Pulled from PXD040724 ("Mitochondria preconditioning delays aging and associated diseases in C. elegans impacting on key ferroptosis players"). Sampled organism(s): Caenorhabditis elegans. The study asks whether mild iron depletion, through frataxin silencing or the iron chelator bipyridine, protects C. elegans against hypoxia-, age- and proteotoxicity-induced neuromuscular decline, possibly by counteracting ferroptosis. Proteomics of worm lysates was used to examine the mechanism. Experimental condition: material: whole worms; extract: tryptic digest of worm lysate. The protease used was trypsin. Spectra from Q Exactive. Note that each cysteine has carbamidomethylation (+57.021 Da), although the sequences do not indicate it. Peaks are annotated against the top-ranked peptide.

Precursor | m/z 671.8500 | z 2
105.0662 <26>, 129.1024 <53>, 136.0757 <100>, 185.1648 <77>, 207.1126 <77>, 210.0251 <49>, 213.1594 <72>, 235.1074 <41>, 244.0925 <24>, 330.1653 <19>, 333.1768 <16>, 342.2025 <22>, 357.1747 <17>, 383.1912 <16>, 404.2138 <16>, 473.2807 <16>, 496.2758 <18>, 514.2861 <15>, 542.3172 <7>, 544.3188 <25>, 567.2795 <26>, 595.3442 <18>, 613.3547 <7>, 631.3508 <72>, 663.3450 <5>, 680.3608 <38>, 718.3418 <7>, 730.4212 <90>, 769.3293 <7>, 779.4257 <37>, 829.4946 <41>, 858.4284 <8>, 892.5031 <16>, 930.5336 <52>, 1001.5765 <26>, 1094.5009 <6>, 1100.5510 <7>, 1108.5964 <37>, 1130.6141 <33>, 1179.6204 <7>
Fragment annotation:
- imm Y, 136.0757
- a2, 207.1126
- y1-H2O, 129.1024
- b2, 235.1074
- y6, 680.3608
- y10, 1108.5964
- y7, 779.4257
- y5, 567.2795
- SEL internal, 330.1653
- y4, 404.2138
- y3, 333.1768
- y8, 892.5031
- y11, 1179.6204
- b6, 663.3450
Candidate: YASELVIYAGEK - high
Mods: none | Calculated mass: 1341.6816 Da | Mass error: +2.8 ppm | Explained intensity: 39% | Cleavages seen: 8 of 11 | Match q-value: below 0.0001 | Precursor neutral mass: 1341.685 Da | Order taken from the database: S3-E4, G10-K12
Likely co-fragmented peptide: VLEATVVSAGAGLR [z=2] - b2 213.1594, b3 342.2025, y5 473.2807, b5 514.2861, y6 544.3188, b6 613.3547, y7 631.3508, y8 730.4212, y10 930.5336, y11 1001.5765, y12 1130.6141